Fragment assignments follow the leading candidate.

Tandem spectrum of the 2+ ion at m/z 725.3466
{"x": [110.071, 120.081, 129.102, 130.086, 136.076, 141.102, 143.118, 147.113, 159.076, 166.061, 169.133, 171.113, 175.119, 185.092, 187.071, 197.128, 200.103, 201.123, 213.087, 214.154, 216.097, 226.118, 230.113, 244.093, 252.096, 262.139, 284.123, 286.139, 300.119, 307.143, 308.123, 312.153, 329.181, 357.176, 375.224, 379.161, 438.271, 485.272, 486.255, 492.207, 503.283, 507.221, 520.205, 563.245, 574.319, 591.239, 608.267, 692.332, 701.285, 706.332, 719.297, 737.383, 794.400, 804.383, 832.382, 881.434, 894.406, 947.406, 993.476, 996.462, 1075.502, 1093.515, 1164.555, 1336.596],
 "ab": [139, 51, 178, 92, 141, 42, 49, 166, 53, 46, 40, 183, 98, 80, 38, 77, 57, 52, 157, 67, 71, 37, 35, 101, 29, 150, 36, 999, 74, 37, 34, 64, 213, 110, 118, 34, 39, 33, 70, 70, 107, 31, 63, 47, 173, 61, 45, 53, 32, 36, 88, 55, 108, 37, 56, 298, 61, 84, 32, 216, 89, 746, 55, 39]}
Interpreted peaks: 129.102 [y1-H2O], 130.086 [y1-NH3], 136.076 [imm Y], 143.118 [a2], 147.113 [y1], 159.076 [internal DA-CO], 171.113 [b2], 185.092 [internal PD-CO], 187.071 [internal DA], 200.103 [internal AQ], 213.087 [internal PD], 244.093 [internal GDA], 262.139 [y2], 284.123 [internal DAP], 286.139 [b3], 300.119 [internal PDS], 308.123 [internal SGY], 329.181 [a4], 357.176 [b4], 375.224 [y3], 379.161 [internal SGYA], 485.272 [y4-H2O], 486.255 [y4-NH3], 503.283 [y4], 520.205 [internal PDSGY], 574.319 [y5], 591.239 [internal PDSGYA], 737.383 [y6], 794.400 [y7], 881.434 [y8], 947.406 [b10], 996.462 [y9], 1075.502 [y10-H2O], 1093.515 [y10], 1164.555 [y11], 1336.596 [y13]
Match: LGDAPDSGYAQLDK [0.99]
Modifications: none
Molecular formula: C62H96N16O24
Precursor mass error: +0.2 ppm
Bonds covered: 13 of 13
Precursor neutral mass: 1448.679 Da
Stretches of unproven order: none

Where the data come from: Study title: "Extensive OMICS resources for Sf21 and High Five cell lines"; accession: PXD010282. The study's record names Spodoptera frugiperda and Trichoplusia ni. The sample: strain: Sf21; material: cells; extract: tryptic peptides, high pH reversed-phase prefractionated; method: MaxQuant Andromeda peak list, HCD FTMS. Protease used: trypsin. Fragment m/z values are singly charged equivalents where a charge could be assigned, and as recorded otherwise.